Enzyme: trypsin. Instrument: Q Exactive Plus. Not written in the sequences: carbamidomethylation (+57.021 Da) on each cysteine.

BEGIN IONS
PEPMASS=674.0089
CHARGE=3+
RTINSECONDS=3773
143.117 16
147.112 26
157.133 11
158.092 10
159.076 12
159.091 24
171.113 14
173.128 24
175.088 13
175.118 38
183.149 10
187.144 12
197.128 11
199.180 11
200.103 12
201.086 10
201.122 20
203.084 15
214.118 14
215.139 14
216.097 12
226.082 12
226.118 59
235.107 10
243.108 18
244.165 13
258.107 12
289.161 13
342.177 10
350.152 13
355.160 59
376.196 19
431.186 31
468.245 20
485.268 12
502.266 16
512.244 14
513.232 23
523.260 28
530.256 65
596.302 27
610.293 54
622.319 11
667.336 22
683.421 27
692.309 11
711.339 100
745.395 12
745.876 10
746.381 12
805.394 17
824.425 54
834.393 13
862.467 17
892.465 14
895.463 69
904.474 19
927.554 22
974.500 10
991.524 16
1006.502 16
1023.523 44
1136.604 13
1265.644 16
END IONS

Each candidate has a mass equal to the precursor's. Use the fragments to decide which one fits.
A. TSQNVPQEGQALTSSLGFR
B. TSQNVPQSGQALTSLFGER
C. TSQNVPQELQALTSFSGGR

C fits best.

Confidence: 99%
Matched peaks: {"y1-NH3": 158.092, "y1": 175.118, "int. LT-CO": 187.144, "int. VP": 197.128, "int. QA": 200.103, "int. NV": 214.118, "int. LT": 215.139, "int. SQ": 216.097, "int. PQ": 226.118, "int. SF": 235.107, "int. QN": 243.108, "int. QE": 258.107, "y3": 289.161, "int. QNV": 342.177, "int. PQE": 355.160, "y4": 376.196, "b4": 431.186, "int. PQEL": 468.245, "b5-H2O": 512.244, "b5-NH3": 513.232, "y5": 523.260, "b5": 530.256, "int. PQELQ": 596.302, "y6": 610.293, "int. PQELQA": 667.336, "y7": 711.339, "y14(2+)": 745.876, "y14(2+) iso1": 746.381, "y8": 824.425, "y9": 895.463, "y10": 1023.523, "y11": 1136.604, "y12": 1265.644}